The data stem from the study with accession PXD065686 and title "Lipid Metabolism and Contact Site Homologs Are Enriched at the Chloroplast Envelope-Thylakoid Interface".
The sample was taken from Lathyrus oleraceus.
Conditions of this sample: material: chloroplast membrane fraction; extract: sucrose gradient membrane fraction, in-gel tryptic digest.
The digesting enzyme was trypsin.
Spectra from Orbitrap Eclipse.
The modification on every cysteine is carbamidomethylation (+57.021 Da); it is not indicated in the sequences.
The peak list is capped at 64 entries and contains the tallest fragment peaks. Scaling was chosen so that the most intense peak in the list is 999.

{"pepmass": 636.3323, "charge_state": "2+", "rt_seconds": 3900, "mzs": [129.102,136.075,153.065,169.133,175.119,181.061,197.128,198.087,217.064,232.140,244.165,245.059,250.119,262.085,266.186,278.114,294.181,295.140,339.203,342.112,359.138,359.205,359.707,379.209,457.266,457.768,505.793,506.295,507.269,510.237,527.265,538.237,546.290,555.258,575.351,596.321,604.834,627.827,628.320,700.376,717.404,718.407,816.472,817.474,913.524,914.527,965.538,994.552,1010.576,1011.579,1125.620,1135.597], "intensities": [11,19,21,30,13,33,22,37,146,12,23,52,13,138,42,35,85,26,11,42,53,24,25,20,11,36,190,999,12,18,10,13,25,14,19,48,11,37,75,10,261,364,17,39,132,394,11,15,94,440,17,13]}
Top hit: M[Oxidation]NPPVPLQFGR
How sure: very strong
Modified residues: oxidation on M1
Calculated monoisotopic mass: 1270.6492 Da
Backbone bonds with an ion: 8 of 10
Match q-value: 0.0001
Peak labels: y1 (175.119) | b2-64 (198.087) | y2 (232.140) | b2-17 (245.059) | b2 (262.085) | internal-PPV (294.181) | b3-64 (295.140) | internal-PLQ (339.203) | b3-17 (342.112) | b3 (359.138) | y6(2+) (359.205) | y3 (379.209) | y8(2+) (457.266) | y9(2+) (505.793) | y4 (507.269) | a5 (527.265) | b5-17 (538.237) | b5 (555.258) | y6-17 (700.376) | y6 (717.404) | y7 (816.472) | y8 (913.524) | y9 (1010.576)